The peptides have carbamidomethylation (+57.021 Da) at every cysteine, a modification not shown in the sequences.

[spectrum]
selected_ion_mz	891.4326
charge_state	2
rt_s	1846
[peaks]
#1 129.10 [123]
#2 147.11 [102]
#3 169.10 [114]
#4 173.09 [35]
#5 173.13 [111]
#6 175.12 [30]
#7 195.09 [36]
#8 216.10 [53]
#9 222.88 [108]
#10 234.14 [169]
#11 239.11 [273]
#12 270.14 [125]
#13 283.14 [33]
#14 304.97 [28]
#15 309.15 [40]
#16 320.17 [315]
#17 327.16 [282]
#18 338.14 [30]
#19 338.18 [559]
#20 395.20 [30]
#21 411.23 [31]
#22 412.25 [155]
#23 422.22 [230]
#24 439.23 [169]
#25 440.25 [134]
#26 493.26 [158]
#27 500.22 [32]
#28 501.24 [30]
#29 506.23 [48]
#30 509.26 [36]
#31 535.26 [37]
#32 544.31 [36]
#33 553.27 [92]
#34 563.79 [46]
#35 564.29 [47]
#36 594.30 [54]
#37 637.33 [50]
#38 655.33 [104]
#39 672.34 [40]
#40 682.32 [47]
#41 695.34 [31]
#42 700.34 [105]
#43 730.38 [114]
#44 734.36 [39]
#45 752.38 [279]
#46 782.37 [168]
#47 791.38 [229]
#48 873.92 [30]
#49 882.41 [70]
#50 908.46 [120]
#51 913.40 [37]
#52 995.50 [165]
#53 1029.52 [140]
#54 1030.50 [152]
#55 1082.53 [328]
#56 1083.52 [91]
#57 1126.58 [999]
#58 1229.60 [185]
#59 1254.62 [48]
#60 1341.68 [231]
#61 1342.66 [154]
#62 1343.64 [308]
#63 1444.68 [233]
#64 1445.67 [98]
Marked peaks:
| m/z | ion |
|---|---|
| 147.11 | y1 +K |
| 234.14 | y2 +S |
| 422.22 | y4 +TS |
| 493.26 | y5 +A |
| 594.30 | y6 +T |
| 752.38 | y8 +GT |
| 908.46 | y10 +GV |
| 995.50 | y11 +S |
| 1082.53 | y12 +S |
| 1229.60 | y13 +F |
| 1343.64 | y14 +N |
| 1444.68 | y15 +T |
| 791.38 | y16^2 +H |
| 338.18 | b3 +SIH |
| 439.23 | b4 +T |
| 553.27 | b5 +N |
| 700.34 | b6 +F |
| 1030.50 | b10 |
| 129.10 | y1-H2O |
| 734.36 | y8-H2O |
| 782.37 | y16-H2O^2 |
| 320.17 | b3-H2O |
| 535.26 | b5-H2O |
| 682.32 | b6-H2O |
| 913.40 | b9-H2O |
| 173.13 | a2 |
| 173.09 | internal TA |
| 216.10 | internal TN |
| 239.11 | internal HT |
What it could be: {"SIHTNFSSGVGTTATSSK": "firm, 99%"}
Modifications: none
Theoretical neutral mass: 1780.8592 Da
Intensity explained: 57%
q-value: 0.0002
Order not shown by the fragments: S1-I2, G9-V10, G11-T12, T15-S16

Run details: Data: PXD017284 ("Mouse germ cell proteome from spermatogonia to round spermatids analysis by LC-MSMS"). Sample origin: Mus musculus. Protein cleavage by trypsin. Tandem mass spectra were obtained on Q Exactive HF by means of HCD fragmentation.